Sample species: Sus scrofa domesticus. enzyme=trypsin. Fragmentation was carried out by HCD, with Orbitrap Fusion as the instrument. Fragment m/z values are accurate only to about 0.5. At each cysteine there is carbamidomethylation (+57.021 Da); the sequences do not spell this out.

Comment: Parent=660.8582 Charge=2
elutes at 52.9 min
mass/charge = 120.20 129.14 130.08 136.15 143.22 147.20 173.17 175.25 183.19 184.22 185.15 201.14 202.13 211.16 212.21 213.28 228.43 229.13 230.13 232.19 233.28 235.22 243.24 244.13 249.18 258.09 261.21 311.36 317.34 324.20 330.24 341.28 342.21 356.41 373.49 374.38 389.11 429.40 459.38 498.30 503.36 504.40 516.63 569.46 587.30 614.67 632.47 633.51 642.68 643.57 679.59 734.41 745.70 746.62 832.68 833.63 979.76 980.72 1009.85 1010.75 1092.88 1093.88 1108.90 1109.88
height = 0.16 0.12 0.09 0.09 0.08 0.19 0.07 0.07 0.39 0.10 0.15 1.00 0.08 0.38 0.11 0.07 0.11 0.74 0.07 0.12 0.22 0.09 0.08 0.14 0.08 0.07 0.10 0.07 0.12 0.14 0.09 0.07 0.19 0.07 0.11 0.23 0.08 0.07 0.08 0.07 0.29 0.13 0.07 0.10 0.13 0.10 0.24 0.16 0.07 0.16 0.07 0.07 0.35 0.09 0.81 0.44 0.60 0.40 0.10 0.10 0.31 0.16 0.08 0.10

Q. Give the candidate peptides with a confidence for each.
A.
#1 EVIFSLEEGAVK | firm

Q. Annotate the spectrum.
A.
120.20 → Imm-F
129.14 → y1-H2O
147.20 → y1
201.14 → a2
211.16 → b2-H2O
228.43 → y2-H2O
229.13 → b2
317.34 → y3
324.20 → b3-H2O
342.21 → b3
356.41 → y4-H2O
373.49 → y7++
374.38 → y4
503.36 → y5
632.47 → y6
745.70 → y7
746.62 → y7 iso1
832.68 → y8
833.63 → y8 iso1
979.76 → y9
980.72 → y9 iso1
1092.88 → y10
1093.88 → y10 iso1

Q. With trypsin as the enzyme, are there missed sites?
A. The peptide contains none.

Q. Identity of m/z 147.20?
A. m/z: 147.20 | Ion: y1 | Description: the last residue (K), charge 1+

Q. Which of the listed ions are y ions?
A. y1, y3, y4, y5, y6, y7, y8, y9 and y10.

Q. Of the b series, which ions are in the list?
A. b2 and b3.